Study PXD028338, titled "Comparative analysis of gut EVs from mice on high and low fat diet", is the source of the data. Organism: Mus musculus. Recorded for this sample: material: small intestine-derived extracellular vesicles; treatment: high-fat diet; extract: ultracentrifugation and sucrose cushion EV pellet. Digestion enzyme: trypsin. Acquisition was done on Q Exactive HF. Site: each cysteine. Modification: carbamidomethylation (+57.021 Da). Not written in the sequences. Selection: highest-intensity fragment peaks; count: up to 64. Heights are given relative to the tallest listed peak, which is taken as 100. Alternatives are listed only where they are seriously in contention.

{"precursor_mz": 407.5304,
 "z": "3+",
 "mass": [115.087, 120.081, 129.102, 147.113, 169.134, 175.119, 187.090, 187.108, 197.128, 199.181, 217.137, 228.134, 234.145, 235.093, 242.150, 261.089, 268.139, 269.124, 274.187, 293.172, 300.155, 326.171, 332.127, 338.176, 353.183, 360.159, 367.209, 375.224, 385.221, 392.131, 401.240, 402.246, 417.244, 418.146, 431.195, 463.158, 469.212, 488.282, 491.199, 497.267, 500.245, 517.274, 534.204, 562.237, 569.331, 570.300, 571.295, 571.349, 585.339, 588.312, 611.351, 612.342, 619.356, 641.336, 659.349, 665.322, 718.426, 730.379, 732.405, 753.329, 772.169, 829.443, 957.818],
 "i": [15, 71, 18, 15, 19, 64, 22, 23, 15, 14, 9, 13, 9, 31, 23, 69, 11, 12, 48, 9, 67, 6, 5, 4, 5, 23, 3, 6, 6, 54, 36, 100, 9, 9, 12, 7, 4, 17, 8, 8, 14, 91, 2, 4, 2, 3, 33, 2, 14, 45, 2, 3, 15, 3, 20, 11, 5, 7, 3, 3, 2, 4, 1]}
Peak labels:
ion	m/z
y1+	175.119
y3+	402.246
y4+	517.274
y5+	588.312
y6+	659.349
y7+	730.379
b3+	392.131
b4+	491.199
b5+	562.237
y3-NH3+	385.221
y4-NH3+	500.245
y5-H2O+	570.300
y6-H2O+	641.336
a2+	235.093
VQ internal	228.134
VAA internal	242.150
ME internal	261.089
EVA internal	300.155
MEV internal	360.159
MEVA internal	431.195
First choice: MMEVAAADVQR (prob. 0.95)
Modified residues: none
Calculated mass: 1219.5689 Da
Mass error: +0.4 ppm
Share of listed intensity explained: 55%
Bonds covered: 7 of 10
From protein: Cytosolic non-specific dipeptidase (Cndp2, Q9D1A2)
Observed mass: 1219.569 Da
Order not shown by the fragments: M1-E3, V9-Q10